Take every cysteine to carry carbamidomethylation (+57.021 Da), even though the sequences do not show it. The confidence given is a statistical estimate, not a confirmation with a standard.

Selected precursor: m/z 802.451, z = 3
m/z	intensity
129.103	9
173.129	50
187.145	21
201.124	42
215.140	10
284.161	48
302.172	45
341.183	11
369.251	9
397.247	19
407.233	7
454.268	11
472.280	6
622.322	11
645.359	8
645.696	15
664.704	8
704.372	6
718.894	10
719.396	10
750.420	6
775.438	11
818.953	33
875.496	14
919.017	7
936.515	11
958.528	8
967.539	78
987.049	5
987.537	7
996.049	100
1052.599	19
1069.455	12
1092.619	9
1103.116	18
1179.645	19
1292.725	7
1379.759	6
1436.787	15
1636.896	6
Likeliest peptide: SLTLGPSLSLGSISGVSVKSEMKK (confidence 99%)
Modifications: none
Theoretical neutral mass: 2404.3247 Da
Matched intensity: 90%
Organism: Homo sapiens
Precursor neutral mass: 2404.331 Da
Order not fixed by the main ion series: S1-L2, G15-V16, S17-V18, S20-K24
Explained peaks: 622.322 -> y(5), 750.420 -> y(6), 936.515 -> y(8), 1092.619 -> y(10), 1179.645 -> y(11), 1292.725 -> y(12), 1379.759 -> y(13), 1436.787 -> y(14), 718.894 -> y(14)^2, 775.438 -> y(15)^2, 1636.896 -> y(16), 818.953 -> y(16)^2, 875.496 -> y(17)^2, 919.017 -> y(18)^2, 967.539 -> y(19)^2, 996.049 -> y(20)^2, 1052.599 -> y(21)^2, 1103.116 -> y(22)^2, 201.124 -> b(2), 302.172 -> b(3), 472.280 -> b(5), 129.103 -> y(1)-18, 958.528 -> y(19)-18^2, 987.049 -> y(20)-18^2, 987.537 -> y(20)-17^2, 284.161 -> b(3)-18, 397.247 -> b(4)-18, 454.268 -> b(5)-18, 173.129 -> a(2), 187.145 -> internal-LT-28, 215.140 -> internal-LT, 719.396 -> y(14)^2 iso1

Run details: Organism: Homo sapiens. The protein sample was treated with trypsin for digestion. Precursors were fragmented using HCD.